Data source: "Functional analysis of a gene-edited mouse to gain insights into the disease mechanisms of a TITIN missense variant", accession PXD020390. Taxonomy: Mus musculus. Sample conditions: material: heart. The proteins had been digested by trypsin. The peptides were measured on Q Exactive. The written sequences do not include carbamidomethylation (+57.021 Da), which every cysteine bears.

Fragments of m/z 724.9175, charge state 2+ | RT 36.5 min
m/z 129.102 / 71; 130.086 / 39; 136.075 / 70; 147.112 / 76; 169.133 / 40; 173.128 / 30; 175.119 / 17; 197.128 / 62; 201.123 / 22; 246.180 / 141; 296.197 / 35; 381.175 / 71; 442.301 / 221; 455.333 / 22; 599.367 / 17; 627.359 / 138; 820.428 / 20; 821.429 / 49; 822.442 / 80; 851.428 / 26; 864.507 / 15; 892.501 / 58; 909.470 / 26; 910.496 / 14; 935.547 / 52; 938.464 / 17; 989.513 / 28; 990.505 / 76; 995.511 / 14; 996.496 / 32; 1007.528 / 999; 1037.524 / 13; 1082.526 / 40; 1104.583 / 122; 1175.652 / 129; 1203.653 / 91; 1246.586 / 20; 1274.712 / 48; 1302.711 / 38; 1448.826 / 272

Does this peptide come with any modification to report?
None to report.

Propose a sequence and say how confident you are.
RPPLYPPADPVVK
ID confidence: 99%
Could also be: none close

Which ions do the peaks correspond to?
* 129.102 = y1-H2O
* 130.086 = y1-NH3
* 136.075 = immonium Y
* 147.112 = y1
* 169.133 = internal-PV-CO
* 197.128 = internal-PV
* 246.180 = y2
* 296.197 = internal-PVV
* 381.175 = internal-PPAD
* 442.301 = y4
* 599.367 = a5
* 627.359 = b5
* 864.507 = a8
* 892.501 = b8
* 989.513 = b9-H2O
* 990.505 = b9-NH3
* 1007.528 = b9
* 1104.583 = b10
* 1175.652 = a11
* 1203.653 = b11
* 1274.712 = y12-H2O
* 1302.711 = b12
* 1448.826 = precursor

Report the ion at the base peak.
Identity of m/z 1007.528: b9 - the first 9 residues (RPPLYPPAD), charge 1+.

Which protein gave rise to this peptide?
Obscurin (Obscn, A2AAJ9), residues 508 to 520.

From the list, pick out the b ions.
b5, b8, b9, b10, b11 and b12.